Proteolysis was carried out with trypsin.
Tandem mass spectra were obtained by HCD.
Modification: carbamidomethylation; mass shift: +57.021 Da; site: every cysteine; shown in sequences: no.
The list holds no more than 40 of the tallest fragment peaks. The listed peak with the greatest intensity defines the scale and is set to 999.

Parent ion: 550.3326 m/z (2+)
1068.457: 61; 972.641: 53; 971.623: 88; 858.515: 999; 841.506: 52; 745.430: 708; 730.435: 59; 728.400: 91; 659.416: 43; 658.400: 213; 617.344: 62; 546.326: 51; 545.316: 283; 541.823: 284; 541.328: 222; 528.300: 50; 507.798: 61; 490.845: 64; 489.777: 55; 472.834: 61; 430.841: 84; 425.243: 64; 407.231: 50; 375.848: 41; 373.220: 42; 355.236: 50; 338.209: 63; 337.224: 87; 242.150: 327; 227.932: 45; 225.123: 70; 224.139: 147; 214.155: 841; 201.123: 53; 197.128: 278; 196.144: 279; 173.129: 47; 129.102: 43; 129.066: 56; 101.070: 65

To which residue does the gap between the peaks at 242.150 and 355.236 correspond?
Observed 113.086, residue mass 113.084, matched to leucine or isoleucine (L/I).

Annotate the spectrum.
545.316 -> y4; 658.400 -> y5; 745.430 -> y6; 373.220 -> y6++; 858.515 -> y7; 242.150 -> b2; 355.236 -> b3; 129.102 -> y1-H2O; 728.400 -> y6-NH3; 224.139 -> b2-H2O; 225.123 -> b2-NH3; 337.224 -> b3-H2O; 338.209 -> b3-NH3; 425.243 -> b4-NH3; 101.070 -> a1; 214.155 -> a2; 541.328 -> prec-H2O++; 541.823 -> prec-NH3++; 173.129 -> internal LS-CO; 201.123 -> internal LS

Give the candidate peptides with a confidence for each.
QILSLNQRK (confidence 0.99)

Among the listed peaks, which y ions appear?
y4, y5, y6 and y7.